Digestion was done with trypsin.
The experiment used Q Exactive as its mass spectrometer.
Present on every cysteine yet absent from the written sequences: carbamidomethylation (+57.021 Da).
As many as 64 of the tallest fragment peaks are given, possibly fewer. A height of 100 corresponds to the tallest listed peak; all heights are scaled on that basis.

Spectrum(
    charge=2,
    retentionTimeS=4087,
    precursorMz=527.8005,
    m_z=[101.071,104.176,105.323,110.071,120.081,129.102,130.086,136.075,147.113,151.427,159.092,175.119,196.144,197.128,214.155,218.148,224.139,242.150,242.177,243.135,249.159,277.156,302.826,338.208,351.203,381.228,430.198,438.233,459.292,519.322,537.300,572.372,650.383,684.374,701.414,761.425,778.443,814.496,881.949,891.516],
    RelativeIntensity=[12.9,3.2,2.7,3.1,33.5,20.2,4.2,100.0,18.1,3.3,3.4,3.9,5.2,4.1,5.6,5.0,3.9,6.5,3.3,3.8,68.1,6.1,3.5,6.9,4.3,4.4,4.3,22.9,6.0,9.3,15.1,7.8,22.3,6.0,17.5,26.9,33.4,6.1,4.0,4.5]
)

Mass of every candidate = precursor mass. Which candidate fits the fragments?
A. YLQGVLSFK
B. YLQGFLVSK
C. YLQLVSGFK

Result: C, YLQLVSGFK.

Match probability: 99%
Marked peaks: 101.071 = immonium Q | 120.081 = immonium F | 129.102 = y1-H2O+ | 130.086 = y1-NH3+ | 136.075 = immonium Y | 147.113 = y1+ | 214.155 = internal-LQ-CO | 242.150 = internal-LQ | 249.159 = a2+ | 277.156 = b2+ | 351.203 = y3+ | 438.233 = y4+ | 537.300 = y5+ | 650.383 = y6+ | 761.425 = b7+ | 778.443 = y7+ | 891.516 = y8+